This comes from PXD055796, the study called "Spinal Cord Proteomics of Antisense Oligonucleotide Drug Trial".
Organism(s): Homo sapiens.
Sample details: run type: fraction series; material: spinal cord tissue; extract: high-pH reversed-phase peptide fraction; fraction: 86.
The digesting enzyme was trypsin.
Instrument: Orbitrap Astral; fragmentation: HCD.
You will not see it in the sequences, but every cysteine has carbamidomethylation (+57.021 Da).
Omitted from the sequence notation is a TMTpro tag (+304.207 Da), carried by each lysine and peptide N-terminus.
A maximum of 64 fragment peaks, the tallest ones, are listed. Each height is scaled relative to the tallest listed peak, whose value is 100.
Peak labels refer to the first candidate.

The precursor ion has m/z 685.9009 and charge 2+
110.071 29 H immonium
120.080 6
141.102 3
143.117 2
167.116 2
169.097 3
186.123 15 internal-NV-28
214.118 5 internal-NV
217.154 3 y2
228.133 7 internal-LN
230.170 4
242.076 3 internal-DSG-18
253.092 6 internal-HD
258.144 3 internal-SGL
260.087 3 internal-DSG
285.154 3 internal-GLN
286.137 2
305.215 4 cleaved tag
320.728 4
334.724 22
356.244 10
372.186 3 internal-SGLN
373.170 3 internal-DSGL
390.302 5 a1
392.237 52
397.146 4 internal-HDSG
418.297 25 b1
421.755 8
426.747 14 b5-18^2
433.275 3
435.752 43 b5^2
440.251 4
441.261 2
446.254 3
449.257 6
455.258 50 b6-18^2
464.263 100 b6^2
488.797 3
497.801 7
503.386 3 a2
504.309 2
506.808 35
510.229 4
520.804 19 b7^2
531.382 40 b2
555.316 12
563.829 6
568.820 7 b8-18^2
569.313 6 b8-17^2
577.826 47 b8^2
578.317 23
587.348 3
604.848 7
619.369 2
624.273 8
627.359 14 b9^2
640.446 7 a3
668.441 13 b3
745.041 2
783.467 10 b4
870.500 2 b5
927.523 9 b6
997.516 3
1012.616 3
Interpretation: LLHDSGLNVV
Confidence: 0.99
Elemental formula: C55[13C]7H104N14[15N]2O18
Calculated mass: 1369.7890 Da
Precursor mass error: -1.3 ppm
Cleavages seen: 9 of 9
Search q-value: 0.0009
Species: Homo sapiens
Neutral mass: 1369.787 Da